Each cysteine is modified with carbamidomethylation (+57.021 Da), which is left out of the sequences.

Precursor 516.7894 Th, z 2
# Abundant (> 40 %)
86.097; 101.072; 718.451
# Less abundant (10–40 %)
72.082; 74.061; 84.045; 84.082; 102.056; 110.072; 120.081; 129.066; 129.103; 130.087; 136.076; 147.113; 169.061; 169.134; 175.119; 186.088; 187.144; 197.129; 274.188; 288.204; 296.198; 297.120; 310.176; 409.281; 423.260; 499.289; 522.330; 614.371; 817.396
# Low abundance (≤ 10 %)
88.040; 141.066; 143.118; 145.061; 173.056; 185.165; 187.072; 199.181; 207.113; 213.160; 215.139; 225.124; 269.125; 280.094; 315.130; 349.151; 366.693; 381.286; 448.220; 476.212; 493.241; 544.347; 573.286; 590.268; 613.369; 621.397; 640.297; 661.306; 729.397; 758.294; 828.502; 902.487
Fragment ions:
86.097  imm(L/I)
718.451  y6
101.072  imm(Q)
186.088  internal GQ
297.120  b3-H2O
84.045  imm(E-H2O)
296.198  internal PVV
147.113  y1
136.076  imm(Y)
423.260  y3
129.103  y1-H2O
522.330  y4
310.176  y2
72.082  imm(V)
197.129  internal PV
169.061  b2-H2O
102.056  a1
84.082  imm(K-NH3)
409.281  internal PVVL
169.134  internal PV-CO
130.087  y1-NH3
213.160  internal VL
621.397  y5
493.241  b5-H2O
185.165  internal VL-CO
315.130  b3
187.072  b2
Top hit: EGQPVVLYK [secure]
Chemical formula: C48H77N11O14
Precursor error: -0.9 ppm
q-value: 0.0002

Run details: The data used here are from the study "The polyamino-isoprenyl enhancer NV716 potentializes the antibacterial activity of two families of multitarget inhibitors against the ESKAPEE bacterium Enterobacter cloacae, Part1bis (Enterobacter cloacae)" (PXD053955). The sample was obtained from Enterobacter cloacae. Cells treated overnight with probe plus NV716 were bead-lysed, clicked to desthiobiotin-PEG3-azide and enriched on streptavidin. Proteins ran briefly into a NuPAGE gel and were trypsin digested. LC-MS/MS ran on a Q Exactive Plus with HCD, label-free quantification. The sample: strain: ATCC 23355; material: cell lysate; extract: streptavidin enrichment of click-labelled proteins. Peptides were generated by digestion with trypsin. MS used: Q Exactive Plus. These are deconvoluted peaks, so an ion of higher charge, the precursor included, can appear at its 1+ m/z.